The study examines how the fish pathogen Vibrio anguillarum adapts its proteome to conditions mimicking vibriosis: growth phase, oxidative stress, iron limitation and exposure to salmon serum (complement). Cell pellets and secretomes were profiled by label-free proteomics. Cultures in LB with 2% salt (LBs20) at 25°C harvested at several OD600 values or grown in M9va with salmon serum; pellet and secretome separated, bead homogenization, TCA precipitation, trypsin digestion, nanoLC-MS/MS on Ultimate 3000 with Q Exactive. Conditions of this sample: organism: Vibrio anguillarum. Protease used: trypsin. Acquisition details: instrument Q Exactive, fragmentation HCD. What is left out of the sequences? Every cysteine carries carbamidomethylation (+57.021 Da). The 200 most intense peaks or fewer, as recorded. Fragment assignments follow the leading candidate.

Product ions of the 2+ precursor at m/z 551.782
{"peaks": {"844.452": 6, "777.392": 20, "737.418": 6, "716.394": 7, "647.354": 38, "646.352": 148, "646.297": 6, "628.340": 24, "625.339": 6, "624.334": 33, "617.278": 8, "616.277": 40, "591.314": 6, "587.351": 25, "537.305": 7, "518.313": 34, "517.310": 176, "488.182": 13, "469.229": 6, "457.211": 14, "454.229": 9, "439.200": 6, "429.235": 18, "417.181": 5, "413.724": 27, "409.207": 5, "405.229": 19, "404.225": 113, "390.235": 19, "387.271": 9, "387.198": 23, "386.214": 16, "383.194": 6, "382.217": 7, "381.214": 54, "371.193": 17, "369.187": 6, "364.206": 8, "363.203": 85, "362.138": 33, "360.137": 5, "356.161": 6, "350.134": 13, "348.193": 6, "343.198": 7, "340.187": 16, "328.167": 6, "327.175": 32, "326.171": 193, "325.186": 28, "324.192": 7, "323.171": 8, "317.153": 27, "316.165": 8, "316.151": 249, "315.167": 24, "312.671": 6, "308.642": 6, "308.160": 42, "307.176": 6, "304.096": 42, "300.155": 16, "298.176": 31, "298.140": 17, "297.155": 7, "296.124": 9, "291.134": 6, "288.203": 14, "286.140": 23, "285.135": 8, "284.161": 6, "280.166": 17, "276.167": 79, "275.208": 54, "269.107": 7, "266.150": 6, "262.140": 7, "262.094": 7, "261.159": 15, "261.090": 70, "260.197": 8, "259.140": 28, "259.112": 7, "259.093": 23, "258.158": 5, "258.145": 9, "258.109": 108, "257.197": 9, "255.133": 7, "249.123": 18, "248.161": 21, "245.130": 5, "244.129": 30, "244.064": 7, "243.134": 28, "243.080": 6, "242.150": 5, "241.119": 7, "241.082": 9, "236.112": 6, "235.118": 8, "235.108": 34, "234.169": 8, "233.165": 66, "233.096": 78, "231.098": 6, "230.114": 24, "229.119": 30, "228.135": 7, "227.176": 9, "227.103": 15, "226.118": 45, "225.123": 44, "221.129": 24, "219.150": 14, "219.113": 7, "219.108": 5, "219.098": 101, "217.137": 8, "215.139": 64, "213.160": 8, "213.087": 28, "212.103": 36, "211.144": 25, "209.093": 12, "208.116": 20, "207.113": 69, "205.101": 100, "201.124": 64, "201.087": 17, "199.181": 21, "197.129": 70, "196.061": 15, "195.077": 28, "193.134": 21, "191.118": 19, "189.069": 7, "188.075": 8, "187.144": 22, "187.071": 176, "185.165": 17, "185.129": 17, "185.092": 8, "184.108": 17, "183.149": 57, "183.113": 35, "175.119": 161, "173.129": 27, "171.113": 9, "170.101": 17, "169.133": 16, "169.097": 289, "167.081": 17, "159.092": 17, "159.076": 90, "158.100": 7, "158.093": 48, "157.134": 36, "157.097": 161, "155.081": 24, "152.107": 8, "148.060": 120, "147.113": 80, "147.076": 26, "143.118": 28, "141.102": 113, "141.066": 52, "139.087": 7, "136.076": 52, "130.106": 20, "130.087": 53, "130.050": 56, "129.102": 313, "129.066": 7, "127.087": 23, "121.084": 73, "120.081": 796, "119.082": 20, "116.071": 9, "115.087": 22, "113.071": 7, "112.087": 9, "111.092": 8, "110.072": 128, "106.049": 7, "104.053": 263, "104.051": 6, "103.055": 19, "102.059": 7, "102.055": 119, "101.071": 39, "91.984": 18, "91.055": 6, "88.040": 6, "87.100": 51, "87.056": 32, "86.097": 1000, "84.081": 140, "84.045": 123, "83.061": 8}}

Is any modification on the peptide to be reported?
Affirmative: cyclisation to pyroglutamate on the N-terminus.

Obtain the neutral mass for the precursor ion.
(m/z − 1.00728) × 2 = 1101.549 Da.

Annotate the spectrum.
y1 175.119
y2 276.167
y3 404.225
y4 517.310
y5 646.352
y6 777.392
b2 225.123
b3 326.171
b4 457.211
y1-17 158.093
y2-18 258.158
y2-17 259.140
y3-18 386.214
y3-17 387.198
y5-18 628.340
y5-17^2 315.167
b2-18 207.113
b3-18 308.160
b4-18 439.200
a1 84.045
a2 197.129
a3 298.176
int. IQT-18 325.186
int. IQT 343.198
int. TME 362.138
int. EIQ 371.193
L/I immonium 86.097
Q immonium 101.071
E immonium 102.055
M immonium 104.053
R-17 immonium 112.087
L/I immonium 13C 87.100
b2-18 13C 208.116
b3 13C 327.175
y3 13C 405.229
y4 13C 518.313
y5 13C 647.354

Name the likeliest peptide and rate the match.
(-17.03)-QLTMEIQTR
Est. probability: 99%
Other possibilities: none

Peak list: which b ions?
b2, b3 and b4.